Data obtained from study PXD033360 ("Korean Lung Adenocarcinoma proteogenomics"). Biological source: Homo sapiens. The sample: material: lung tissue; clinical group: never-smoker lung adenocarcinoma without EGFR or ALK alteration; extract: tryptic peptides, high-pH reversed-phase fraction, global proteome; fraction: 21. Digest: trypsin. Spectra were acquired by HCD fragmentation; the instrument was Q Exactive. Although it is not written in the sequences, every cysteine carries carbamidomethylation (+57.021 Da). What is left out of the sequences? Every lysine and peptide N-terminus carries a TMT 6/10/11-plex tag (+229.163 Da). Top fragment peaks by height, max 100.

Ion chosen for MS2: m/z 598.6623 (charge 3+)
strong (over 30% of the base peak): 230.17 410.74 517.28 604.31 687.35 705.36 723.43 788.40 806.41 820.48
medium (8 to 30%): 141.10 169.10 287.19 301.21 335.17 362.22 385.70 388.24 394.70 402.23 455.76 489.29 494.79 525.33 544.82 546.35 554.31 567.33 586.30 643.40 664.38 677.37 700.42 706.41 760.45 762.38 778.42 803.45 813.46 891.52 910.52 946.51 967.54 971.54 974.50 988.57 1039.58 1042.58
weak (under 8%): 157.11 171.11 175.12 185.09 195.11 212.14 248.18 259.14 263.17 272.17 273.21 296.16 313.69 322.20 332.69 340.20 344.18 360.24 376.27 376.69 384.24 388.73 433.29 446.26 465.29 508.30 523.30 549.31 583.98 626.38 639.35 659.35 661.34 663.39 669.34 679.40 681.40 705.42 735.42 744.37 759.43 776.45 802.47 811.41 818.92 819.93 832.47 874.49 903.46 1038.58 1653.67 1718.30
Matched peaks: 175.12 = y1+ +R, 272.17 = y2+ +P, 525.33 = y4+ +PR, 263.17 = y4++, 626.38 = y5+ +T, 313.69 = y5++, 723.43 = y6+ +P, 362.22 = y6++, 820.48 = y7+ +P, 410.74 = y7++, 891.52 = y8+ +A, 446.26 = y8++, 988.57 = y9+ +P, 494.79 = y9++, 639.35 = y12++ +STT, 301.21 = b1+ +A, 388.24 = b2+ +S, 517.28 = b3+ +E, 604.31 = b4+ +S, 705.36 = b5+ +T, 806.41 = b6+ +T, 903.46 = b7+ +P, 974.50 = b8+ +A, 157.11 = y1-H2O+, 508.30 = y4-NH3+, 705.42 = y6-H2O+, 802.47 = y7-H2O+, 803.45 = y7-NH3+, 402.23 = y7-NH3++, 874.49 = y8-NH3+, 971.54 = y9-NH3+, 586.30 = b4-H2O+, 687.35 = b5-H2O+, 788.40 = b6-H2O+, 273.21 = a1+, 360.24 = a2+, 489.29 = a3+, 677.37 = a5+, 778.42 = a6+, 946.51 = a8+, 141.10 = internal-PA-CO, 169.10 = internal-PA, 195.11 = internal-PP, 296.16 = internal-PPT, 549.31 = internal-PPTPR, 230.17 = cleaved tag
Best match: ASESTTPAPPTPRPR
How sure: near certain, 99%
Theoretical neutral mass: 1792.9635 Da | Error: +0.9 ppm | Cleavages seen: 13 of 14 | Source protein: MICAL-like protein 1 (MICALL1, Q8N3F8) | Residues: 308-322 | Taxon: Homo sapiens